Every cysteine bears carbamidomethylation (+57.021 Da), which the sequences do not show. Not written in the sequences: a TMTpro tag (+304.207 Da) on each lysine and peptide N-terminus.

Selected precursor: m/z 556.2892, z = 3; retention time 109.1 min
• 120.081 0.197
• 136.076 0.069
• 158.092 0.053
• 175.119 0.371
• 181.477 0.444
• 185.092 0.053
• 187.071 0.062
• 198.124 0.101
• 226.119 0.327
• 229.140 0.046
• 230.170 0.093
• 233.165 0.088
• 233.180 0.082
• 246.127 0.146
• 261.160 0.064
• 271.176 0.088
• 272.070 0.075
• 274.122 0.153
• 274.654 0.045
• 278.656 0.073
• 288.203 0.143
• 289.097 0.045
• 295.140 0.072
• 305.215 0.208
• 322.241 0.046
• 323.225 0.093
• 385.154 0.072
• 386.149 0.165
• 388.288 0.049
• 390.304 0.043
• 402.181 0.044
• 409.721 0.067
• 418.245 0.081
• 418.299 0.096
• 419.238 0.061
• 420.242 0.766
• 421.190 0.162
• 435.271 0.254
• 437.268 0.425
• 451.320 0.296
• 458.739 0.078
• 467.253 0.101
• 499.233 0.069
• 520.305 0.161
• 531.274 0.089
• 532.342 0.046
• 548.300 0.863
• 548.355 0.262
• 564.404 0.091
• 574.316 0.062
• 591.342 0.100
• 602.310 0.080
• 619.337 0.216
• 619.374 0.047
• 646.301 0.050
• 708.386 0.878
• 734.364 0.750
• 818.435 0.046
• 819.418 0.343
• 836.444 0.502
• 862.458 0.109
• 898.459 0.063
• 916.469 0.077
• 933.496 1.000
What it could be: {"DQADPQCLFLR": "99%"}
Modifications: only the fixed ones | Elemental formula: C66[13C]7H116N18[15N]2O22S | Calculated monoisotopic mass: 1665.8469 Da | Error: -0.7 ppm | Explained intensity: 77% | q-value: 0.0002
Fragment ions:
ion	m/z
y7	933.496
y5	708.386
b2	548.300
b1	420.242
b4	734.364
y6	836.444
y1	175.119
y6-17	819.418
int PQ	226.119
y4	548.355
y3	435.271
b3	619.337
intact tag	305.215
immonium F	120.081
int PQC	386.149
int CLF	421.190
a2	520.305
int CL	274.122
int CL-28	246.127
y2	288.203
y7(2+)	467.253
int PQ-28	198.124
a3	591.342
b2-17	531.274
int LF-28	233.165
y2-17	271.176
y3-17	418.245
b3-17	602.310
y7-17(2+)	458.739
y7-17	916.469
int PQCL	499.233
int LF	261.160
int AD	187.071
y1-17	158.092
int PQCLF	646.301
int QC	289.097
int QCL	402.181

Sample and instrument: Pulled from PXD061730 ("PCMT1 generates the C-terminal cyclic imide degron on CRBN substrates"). Species listed for the study: Homo sapiens and Mus musculus. Sample conditions: run type: fraction series; material: hippocampus; tmt channels: wild type and Crbn knockout mice (4 each); fraction: 4. Digestion: trypsin. Note that the data were acquired on Orbitrap Eclipse with HCD fragmentation.